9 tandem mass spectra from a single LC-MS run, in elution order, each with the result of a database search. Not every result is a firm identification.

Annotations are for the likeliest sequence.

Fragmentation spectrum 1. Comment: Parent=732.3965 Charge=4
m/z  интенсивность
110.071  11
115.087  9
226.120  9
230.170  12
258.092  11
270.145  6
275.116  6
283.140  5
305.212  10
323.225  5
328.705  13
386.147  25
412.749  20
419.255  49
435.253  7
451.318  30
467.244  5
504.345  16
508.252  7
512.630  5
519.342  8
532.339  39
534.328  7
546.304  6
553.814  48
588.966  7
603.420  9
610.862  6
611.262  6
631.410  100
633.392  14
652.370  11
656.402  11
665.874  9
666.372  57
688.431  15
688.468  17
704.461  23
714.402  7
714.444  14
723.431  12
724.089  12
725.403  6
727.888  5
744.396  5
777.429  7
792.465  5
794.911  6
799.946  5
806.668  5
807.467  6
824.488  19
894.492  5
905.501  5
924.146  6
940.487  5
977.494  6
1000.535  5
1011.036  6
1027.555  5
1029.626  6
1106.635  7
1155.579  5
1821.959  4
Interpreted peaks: 451.318: y1; 519.342: b2; 656.402: b3; 328.705: b3++; 824.488: b5; 412.749: b5++; 1106.635: b8; 553.814: b8++; 666.372: b10++; 794.911: b12++; 727.888: parent-H2O++++; 283.140: int APN; 386.147: int QPC[Carbamidomethyl]; 508.252: int PNAPQ; 110.071: immonium H; 305.212: intact tag
Candidate sequences:
1. [TMTpro]-TLHPAPNAPQPC[Carbamidomethyl]Q[Deamidated]VSSLSERK[TMTpro] [moderate, 65%]
2. another sequence or form [very low, 35%]

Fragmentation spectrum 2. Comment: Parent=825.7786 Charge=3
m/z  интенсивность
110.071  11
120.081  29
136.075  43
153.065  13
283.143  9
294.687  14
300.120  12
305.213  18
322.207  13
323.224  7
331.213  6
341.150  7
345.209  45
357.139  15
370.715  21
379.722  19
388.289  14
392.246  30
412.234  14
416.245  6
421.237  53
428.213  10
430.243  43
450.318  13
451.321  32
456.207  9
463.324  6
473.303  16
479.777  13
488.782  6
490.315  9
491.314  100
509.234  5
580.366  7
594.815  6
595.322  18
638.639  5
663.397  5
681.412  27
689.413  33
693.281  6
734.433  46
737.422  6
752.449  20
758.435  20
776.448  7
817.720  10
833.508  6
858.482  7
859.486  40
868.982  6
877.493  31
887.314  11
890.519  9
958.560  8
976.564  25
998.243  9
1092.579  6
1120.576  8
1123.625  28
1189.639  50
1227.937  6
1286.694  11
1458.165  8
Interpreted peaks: no assignments
Candidate sequences: no reliable match

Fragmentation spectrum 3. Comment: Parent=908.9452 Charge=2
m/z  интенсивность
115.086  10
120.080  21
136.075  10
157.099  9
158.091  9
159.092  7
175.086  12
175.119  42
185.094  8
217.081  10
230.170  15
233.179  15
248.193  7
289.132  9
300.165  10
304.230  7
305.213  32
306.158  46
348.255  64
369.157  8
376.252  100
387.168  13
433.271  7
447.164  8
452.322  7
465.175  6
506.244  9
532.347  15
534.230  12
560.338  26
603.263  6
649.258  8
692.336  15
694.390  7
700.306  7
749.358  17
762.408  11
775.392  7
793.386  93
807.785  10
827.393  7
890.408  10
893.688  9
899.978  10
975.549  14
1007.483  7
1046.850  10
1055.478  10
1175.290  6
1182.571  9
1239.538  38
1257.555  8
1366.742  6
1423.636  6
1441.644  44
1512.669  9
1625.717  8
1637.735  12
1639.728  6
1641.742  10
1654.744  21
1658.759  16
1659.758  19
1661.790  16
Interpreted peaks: 175.119: y1; 306.158: y2; 692.336: y6; 793.386: y7; 1055.478: y9; 1257.555: y10; 1441.644: y12; 376.252: b1; 560.338: b3; 762.408: b4; 1182.571: b8; 158.091: y1-NH3; 289.132: y2-NH3; 890.408: y8-H2O; 1239.538: y10-H2O; 1423.636: y12-H2O; 348.255: a1; 532.347: a3; 157.099: int PS-CO; 185.094: int PS; 217.081: int DT; 369.157: int PSW[Oxidation]-H2O; 387.168: int PSW[Oxidation]; 465.175: int W[Oxidation]FD; 534.230: int PSW[Oxidation]F; 649.258: int PSW[Oxidation]FD; 120.080: immonium F; 159.092: immonium W; 305.213: intact tag
Candidate sequences:
1. [TMTpro]-APSW[Oxidation]FDTGLSEMR [high, 90%]
Precursor mass error: -1.5 ppm | Explained intensity: 66% | Bonds covered: 8 of 12 | Species: Homo sapiens

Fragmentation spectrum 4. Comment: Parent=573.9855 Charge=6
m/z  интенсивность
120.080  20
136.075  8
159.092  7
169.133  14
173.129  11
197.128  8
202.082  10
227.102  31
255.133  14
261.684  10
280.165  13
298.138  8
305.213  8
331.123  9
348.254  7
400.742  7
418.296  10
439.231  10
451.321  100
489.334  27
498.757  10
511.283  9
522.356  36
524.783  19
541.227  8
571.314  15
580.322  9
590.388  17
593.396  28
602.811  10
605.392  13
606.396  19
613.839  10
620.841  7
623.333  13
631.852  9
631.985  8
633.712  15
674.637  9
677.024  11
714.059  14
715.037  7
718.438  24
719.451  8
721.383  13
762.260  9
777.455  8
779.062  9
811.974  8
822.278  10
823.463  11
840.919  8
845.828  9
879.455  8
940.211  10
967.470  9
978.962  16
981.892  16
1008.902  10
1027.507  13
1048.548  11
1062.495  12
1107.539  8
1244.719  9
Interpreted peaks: 451.321: y1; 522.356: y2; 261.684: y2++; 593.396: y3; 418.296: b1; 489.334: b2; 590.388: b3; 718.438: b4; 1048.548: b7; 298.138: int PEA; 331.123: int SNE; 120.080: immonium F; 305.213: intact tag
Candidate sequences:
1. [TMTpro]-LATQSNEITIPVTFESRAQ[Deamidated]LGGPEAAK[TMTpro] via the M+1 peak [moderate, 75%]
2. [TMTpro]-LATQSNEITIPVTFESRAQLGGPEAAK[TMTpro] via the M+2 peak [very low, 10%]
3. another sequence or form [very low, 15%]
The extra dalton could be deamidation or an isotope peak.
Species: Homo sapiens

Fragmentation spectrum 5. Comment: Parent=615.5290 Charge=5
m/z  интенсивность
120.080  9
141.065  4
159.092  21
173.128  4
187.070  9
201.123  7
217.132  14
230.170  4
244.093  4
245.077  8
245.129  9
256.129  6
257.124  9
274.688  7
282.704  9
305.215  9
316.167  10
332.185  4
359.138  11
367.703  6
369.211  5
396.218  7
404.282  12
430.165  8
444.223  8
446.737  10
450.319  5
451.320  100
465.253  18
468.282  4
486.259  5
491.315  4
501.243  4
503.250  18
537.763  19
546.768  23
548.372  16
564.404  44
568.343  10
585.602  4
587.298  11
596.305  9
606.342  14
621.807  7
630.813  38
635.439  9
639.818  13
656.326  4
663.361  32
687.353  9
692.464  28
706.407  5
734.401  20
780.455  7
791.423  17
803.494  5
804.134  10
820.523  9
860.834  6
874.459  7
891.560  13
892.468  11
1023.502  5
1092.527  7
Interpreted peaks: 451.320: y1; 564.404: y2; 282.704: y2++; 635.439: y3; 692.464: y4; 820.523: y5; 891.560: y6; 568.343: y8++; 404.282: b1; 491.315: b2; 606.342: b3; 663.361: b4; 734.401: b5; 791.423: b6; 892.468: b7; 1023.502: b8; 803.494: y5-NH3; 874.459: b7-H2O; 1092.527: b9-H2O; 706.407: a5; 173.128: int SL-CO; 187.070: int AD; 201.123: int SL; 217.132: int PF-CO; 244.093: int EN; 245.077: int DE; 245.129: int PF; 257.124: int AQG; 316.167: int PFA; 444.223: int PFAQ; 501.243: int PFAQG; 120.080: immonium F; 305.215: intact tag
Candidate sequences:
1. [TMTpro]-VSN[Deamidated]GAGTMSVSLVADENPFAQGALK[TMTpro] via the M+1 peak [high, 90%]
Explained intensity: 59% | Bonds covered: 15 of 24 | Species: Homo sapiens

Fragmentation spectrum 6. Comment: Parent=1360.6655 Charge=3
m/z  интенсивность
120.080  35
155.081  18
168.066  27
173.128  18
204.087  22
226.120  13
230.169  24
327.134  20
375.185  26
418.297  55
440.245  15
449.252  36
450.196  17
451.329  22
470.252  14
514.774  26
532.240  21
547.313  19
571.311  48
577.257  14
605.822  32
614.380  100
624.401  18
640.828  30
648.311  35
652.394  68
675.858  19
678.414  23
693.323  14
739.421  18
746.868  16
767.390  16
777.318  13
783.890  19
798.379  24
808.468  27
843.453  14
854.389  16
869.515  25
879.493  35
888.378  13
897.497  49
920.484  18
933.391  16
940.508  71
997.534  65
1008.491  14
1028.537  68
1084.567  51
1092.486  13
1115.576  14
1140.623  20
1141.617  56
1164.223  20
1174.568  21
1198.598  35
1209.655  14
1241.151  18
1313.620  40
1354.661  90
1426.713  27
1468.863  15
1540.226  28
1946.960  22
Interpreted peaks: 614.380: y2; 843.453: y5; 940.508: y6; 997.534: y7; 1084.567: y8; 1198.598: y10; 1313.620: y11; 1426.713: y12; 1008.491: y18++; 418.297: b1; 652.394: b3; 739.421: b4; 897.497: b6; 1028.537: b7; 1141.617: b8; 648.311: y11-H2O++; 879.493: b6-H2O; 624.401: a3; 1354.661: parent-H2O+++; 155.081: int GP; 375.185: int SSSL; 450.196: int FSQS; 120.080: immonium F
Candidate sequences:
1. [TMTpro]-LAYSSAMLSSAESSLDFSQSSSLLN[Deamidated]GGSGPGGDYK[TMTpro] [high, 90%]
Precursor mass error: -1.7 ppm | Explained intensity: 54% | Bonds covered: 15 of 34 | Species: Homo sapiens

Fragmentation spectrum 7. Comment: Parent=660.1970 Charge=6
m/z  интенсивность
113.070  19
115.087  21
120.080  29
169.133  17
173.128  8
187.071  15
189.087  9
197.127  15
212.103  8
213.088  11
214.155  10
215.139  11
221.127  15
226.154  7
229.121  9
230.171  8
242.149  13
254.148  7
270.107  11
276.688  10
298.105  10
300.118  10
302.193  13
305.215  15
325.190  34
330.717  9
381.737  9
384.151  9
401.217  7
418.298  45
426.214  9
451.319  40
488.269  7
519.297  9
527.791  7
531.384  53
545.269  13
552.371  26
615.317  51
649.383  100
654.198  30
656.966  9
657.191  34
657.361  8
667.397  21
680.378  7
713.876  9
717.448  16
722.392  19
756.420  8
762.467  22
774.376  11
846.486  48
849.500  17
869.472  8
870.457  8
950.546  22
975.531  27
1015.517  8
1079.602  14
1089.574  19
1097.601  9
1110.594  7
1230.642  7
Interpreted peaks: 451.319: y1; 552.371: y2; 276.688: y2++; 667.397: y3; 1097.601: y7; 418.298: b1; 531.384: b2; 717.448: b4; 846.486: b5; 975.531: b6; 1089.574: b7; 649.383: y3-H2O; 762.467: y4-H2O; 381.737: y4-H2O++; 849.500: y5-H2O; 950.546: y6-H2O; 169.133: int PV-CO; 187.071: int EG; 189.087: int TS; 197.127: int PV; 214.155: int LQ-CO; 215.139: int IT; 229.121: int N[Deamidated]L; 242.149: int LQ; 120.080: immonium F; 305.215: intact tag
Candidate sequences:
1. [TMTpro]-LLEGEENRITIPVQTFSN[Deamidated]LQIRETSLDTK[TMTpro] via the M+2 peak [very low, 35%]
2. [TMTpro]-LLEGEEN[Deamidated]RITIPVQTFSNLQIRETSLDTK[TMTpro] via the M+2 peak [very low, 15%]
3. [TMTpro]-LLEGEENRITIPVQ[Deamidated]TFSNLQIRETSLDTK[TMTpro] via the M+2 peak [very low, 15%]
4. [TMTpro]-LLEGEENRITIPVQTFSNLQ[Deamidated]IRETSLDTK[TMTpro] via the M+2 peak [very low, 10%]
5. another sequence or form [very low, 25%]

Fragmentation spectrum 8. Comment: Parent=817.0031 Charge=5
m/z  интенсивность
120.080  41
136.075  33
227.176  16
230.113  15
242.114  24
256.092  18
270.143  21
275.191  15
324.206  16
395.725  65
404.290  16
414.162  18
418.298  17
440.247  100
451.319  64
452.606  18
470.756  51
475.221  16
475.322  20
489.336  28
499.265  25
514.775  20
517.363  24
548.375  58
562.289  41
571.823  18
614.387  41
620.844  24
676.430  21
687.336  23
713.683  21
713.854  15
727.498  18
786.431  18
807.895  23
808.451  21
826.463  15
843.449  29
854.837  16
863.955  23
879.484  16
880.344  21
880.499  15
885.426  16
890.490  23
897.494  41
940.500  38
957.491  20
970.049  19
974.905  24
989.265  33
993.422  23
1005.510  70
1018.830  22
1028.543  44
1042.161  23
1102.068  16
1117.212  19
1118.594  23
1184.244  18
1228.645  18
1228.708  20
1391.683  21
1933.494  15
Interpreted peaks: 451.319: y1; 614.387: y2; 786.431: y4; 843.449: y5; 940.500: y6; 470.756: y6++; 499.265: y7++; 713.854: y12++; 418.298: b1; 489.336: b2; 826.463: b5; 897.494: b6; 1028.543: b7; 1228.645: b9; 562.289: y9-H2O++; 808.451: b5-H2O; 879.484: b6-H2O; 242.114: int SGP; 120.080: immonium F; 136.075: immonium Y
Candidate sequences:
1. [TMTpro]-LAYSSAMLSSAESSLDFSQSSSLLN[Deamidated]GGSGPGGDYK[TMTpro] via the M+1 peak [high, 85%]
2. another sequence or form [very low, 15%]
Explained intensity: 36% | Bonds covered: 13 of 34 | Species: Homo sapiens

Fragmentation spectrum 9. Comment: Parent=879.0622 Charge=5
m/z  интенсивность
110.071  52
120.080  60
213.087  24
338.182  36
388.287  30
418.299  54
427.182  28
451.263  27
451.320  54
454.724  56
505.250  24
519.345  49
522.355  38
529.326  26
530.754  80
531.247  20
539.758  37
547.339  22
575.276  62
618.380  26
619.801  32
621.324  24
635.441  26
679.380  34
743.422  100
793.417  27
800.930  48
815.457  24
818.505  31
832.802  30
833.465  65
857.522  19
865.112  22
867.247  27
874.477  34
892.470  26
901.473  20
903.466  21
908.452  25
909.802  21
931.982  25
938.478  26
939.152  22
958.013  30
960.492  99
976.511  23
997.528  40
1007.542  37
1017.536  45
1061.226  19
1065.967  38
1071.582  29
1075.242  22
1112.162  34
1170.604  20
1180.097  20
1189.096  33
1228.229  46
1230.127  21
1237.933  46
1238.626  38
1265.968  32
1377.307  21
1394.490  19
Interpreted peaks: 451.320: y1; 522.355: y2; 635.441: y3; 529.326: y6++; 743.422: y10++; 800.930: y11++; 874.477: y12++; 931.982: y13++; 960.492: y14++; 1189.096: y18++; 1238.626: y19++; 938.478: y22+++; 1075.242: y26+++; 418.299: b1; 519.345: b2; 679.380: b3; 793.417: b4; 908.452: b5; 901.473: b14++; 958.013: b15++; 1007.542: b16++; 1071.582: b17++; 1180.097: y18-H2O++; 1230.127: y19-NH3++; 892.470: b14-H2O++; 1170.604: b19-H2O++; 338.182: int ISH; 451.263: int LISH; 110.071: immonium H; 120.080: immonium F
Candidate sequences:
1. [TMTpro]-LTC[Carbamidomethyl]NDTSAALLISHIVQSEIGDFDEALDREHLAK[TMTpro] via the M+1 peak [very high, 99%]
Explained intensity: 51% | Bonds covered: 20 of 33 | Species: Homo sapiens

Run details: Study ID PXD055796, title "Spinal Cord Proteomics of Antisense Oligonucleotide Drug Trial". Organism(s): Homo sapiens. Experimental condition: run type: fraction series; material: spinal cord tissue; extract: high-pH reversed-phase peptide fraction; fraction: 87. Protease used: trypsin. Spectra were acquired by HCD fragmentation; the instrument was Orbitrap Astral.